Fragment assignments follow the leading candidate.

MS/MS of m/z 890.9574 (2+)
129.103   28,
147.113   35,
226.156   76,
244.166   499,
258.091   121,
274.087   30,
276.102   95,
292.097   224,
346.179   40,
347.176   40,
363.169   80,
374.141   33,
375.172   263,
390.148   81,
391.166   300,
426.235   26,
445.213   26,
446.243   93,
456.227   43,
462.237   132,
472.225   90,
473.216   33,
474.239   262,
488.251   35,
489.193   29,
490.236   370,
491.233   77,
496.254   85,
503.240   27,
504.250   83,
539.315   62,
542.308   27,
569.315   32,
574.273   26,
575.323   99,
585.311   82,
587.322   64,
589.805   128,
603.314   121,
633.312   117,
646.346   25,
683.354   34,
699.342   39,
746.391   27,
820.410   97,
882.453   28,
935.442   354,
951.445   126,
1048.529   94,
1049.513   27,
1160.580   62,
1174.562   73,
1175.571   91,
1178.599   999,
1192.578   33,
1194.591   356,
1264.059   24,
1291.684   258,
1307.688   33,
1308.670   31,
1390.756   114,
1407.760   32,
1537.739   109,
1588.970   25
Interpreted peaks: 147.11: y1 +K | 244.17: y2 +P | 496.25: y4 +HD | 633.31: y5 +H | 746.39: y6 +L | 1178.60: y10 | 589.81: y10^2+ | 1291.68: y11 +I | 646.35: y11^2+ | 1390.76: y12 +V | 292.10: b3 +GSM[Oxidation] | 391.17: b4 +V | 490.24: b5 +V | 603.31: b6 +I | 1537.74: b14 | 129.10: y1-18 | 226.16: y2-18 | 1160.58: y10-18 | 274.09: b3-18 | 426.24: b5-64 | 472.23: b5-18 | 585.31: b6-18 | 363.17: a4 | 462.24: a5 | 575.32: a6 | 882.45: parent-17^2+ | 346.18: int. M[Oxidation]VV | 503.24: int. LHHD | 683.35: int. PTYALH
What it could be:
1) GSM[Oxidation]VVIPTYALHHDPK (confidence 99%)
Modified residues: oxidation on M3
Elemental formula: C80H125N21O23S
Calculated mass: 1779.8978 Da
Intensity explained: 59%
Backbone bonds with an ion: 9 of 15
Protein match: Cytochrome P450 3A5 (CYP3A5, P20815)
Position in protein: 391-406
Residues whose order the peaks leave open: G1-M3, P7-A10, H13-D14

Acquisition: The sample analysed here came from Homo sapiens. Cleaved with trypsin. Frag. method: HCD.